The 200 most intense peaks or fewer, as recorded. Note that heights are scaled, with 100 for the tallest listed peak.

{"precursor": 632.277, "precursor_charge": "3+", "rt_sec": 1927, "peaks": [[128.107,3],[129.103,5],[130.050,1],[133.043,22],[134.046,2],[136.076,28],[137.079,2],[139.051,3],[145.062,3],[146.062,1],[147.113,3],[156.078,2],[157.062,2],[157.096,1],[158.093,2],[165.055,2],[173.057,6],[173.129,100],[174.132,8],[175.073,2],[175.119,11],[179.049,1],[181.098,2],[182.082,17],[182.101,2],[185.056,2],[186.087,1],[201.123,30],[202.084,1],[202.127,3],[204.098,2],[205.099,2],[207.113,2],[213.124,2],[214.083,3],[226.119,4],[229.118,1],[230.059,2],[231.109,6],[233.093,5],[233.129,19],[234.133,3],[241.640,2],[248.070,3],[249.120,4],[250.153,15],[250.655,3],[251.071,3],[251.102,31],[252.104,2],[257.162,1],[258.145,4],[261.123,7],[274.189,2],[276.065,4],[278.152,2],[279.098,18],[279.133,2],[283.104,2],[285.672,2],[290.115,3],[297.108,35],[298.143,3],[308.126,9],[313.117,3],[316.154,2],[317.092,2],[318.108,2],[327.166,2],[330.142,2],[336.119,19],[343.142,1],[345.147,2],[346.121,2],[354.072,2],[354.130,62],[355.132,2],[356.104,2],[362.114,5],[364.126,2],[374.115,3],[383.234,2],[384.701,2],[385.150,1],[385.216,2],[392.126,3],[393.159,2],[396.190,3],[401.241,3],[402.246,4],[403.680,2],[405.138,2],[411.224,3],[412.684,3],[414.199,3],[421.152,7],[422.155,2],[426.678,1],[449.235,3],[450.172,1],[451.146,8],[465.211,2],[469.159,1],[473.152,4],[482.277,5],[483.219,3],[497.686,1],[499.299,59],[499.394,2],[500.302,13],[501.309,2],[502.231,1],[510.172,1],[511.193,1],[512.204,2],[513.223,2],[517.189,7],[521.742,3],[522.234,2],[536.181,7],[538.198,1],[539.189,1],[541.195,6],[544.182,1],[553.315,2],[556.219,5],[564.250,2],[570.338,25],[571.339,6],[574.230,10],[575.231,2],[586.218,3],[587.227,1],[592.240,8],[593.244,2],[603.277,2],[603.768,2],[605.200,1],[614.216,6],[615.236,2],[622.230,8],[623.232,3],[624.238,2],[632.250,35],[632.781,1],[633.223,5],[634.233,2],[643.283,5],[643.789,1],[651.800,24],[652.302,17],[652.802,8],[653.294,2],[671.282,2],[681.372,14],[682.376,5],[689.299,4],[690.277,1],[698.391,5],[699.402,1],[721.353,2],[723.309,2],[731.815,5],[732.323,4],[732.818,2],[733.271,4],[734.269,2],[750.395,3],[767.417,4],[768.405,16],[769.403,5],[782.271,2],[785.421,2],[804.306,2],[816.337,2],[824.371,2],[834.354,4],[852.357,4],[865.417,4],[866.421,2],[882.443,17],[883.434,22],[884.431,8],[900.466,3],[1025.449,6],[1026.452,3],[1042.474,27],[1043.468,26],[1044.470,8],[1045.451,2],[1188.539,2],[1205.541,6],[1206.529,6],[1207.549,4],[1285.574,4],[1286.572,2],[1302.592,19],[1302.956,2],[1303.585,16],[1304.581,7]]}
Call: unassigned

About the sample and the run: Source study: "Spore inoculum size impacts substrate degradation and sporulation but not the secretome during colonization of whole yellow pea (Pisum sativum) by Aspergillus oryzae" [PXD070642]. The study's record names Lathyrus oleraceus and Aspergillus oryzae RIB40. The proteins were cleaved with trypsin. Source instrument: Orbitrap Exploris 480.